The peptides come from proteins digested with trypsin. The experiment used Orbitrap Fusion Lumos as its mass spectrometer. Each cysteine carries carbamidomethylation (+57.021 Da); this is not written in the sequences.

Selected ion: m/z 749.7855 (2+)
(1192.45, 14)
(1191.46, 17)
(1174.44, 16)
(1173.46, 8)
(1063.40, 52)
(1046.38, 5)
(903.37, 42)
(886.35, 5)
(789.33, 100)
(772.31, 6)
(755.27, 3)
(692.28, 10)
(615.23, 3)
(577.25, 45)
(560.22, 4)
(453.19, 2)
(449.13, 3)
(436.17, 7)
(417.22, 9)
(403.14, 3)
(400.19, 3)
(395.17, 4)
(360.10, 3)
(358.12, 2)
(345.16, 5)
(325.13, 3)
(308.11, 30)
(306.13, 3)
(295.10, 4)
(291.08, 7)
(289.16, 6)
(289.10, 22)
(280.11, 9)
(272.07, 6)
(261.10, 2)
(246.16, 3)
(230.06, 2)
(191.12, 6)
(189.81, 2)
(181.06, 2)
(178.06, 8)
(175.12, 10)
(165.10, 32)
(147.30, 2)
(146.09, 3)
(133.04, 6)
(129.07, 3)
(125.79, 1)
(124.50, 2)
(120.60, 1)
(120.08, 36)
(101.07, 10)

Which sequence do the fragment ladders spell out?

The precursor at m/z 749.7855 with charge 2+ has a neutral mass of 1497.556 Da.

y series, reading in from the C-terminus, initial value water plus a proton (19.018):
y1 175.12: +156.10 = R
y2 289.16: +114.04 = N
y3 417.22: +128.06 = Q
y4 577.25: +160.03 = C(+57.02)
y5 692.28: +115.03 = D
y6 789.33: +97.05 = P
y7 903.37: +114.04 = N
y8 1063.40: +160.03 = C(+57.02)
y9 1191.46: +128.06 = Q
The last y ion falls 307.10 short of MH+, which corresponds to maybe C(+57.02) + F; order not shown

Start at 1.007 (a proton) and follow the b series from the N-terminus:
b2 308.11: +307.10 = maybe C(+57.02) + F; order not shown
b3 436.17: +128.06 = Q

Putting the steps together: [307.10]QCNPDCQNR. This is not a full sequence.

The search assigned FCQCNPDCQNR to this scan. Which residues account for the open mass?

307.10 Da is FC(+57.02), whose residues add up to 307.099.
Calculated mass 1497.555 Da; observed 1497.556 Da.

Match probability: 99%
Ion assignments:
101.07 imm(Q)
120.08 imm(F)
133.04 imm(C(cam))
175.12 y1
261.10 internal CQ-CO
280.11 a2
289.10 internal CQ
289.16 y2
308.11 b2
395.17 y6^2
400.19 y3-NH3
403.14 internal QCN
417.22 y3
436.17 b3
449.13 internal CQC
560.22 y4-NH3
577.25 y4
692.28 y5
772.31 y6-NH3
789.33 y6
886.35 y7-NH3
903.37 y7
1046.38 y8-NH3
1063.40 y8
1173.46 y9-H2O
1174.44 y9-NH3
1191.46 y9